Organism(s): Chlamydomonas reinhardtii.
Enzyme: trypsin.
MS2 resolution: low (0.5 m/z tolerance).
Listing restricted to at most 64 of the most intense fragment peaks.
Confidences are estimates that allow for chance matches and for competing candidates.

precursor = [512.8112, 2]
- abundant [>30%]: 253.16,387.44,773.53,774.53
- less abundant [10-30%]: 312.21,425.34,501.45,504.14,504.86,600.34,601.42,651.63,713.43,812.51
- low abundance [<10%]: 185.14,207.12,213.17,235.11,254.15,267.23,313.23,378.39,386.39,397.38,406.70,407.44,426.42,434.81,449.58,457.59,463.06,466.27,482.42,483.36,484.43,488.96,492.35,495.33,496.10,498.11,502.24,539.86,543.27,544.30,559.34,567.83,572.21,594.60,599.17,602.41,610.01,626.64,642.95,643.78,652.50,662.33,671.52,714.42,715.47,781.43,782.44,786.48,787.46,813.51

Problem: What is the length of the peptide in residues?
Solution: 11 amino acid residues.

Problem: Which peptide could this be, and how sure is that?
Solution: VLVLGPNGAGK
Confidence in the match: 99%

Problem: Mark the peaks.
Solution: 543.27: y6, 600.34: y7, 713.43: y8, 812.51: y9, 213.17: b2, 312.21: b3, 425.34: b4, 482.42: b5, 185.14: a2, 397.38: a4, 504.14: p-H2O^2, 426.42: b4 13C, 601.42: y7 13C, 714.42: y8 13C, 813.51: y9 13C